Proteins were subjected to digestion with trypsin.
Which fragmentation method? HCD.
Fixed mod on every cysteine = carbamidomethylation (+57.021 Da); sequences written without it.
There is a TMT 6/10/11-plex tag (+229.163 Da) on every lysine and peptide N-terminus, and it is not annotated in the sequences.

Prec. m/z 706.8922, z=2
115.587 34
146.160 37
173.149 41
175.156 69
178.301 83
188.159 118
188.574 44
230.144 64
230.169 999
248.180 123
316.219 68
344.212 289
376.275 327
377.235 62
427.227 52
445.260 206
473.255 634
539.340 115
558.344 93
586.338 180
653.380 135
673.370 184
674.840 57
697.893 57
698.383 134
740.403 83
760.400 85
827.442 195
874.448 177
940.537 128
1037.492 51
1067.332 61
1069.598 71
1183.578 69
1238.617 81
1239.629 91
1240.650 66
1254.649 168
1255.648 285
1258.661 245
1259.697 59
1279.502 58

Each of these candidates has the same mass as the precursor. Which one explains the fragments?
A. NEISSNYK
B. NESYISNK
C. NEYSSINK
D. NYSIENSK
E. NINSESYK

A, peptide NEISSNYK. Tally of matched b and y ions: 12 for A, 5 for B, 5 for C, 3 for D and 5 for E.

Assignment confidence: high
Labelled peaks:
tag ion	230.169
b2	473.255
y1	376.275
b1	344.212
a2	445.260
y5	827.442
b4	673.370
b3	586.338
b6	874.448
y3	653.380
precursor-NH3^2+	698.383
y6	940.537
y2	539.340
a3	558.344
b5	760.400
y4	740.403
a1	316.219
precursor-H2O^2+	697.893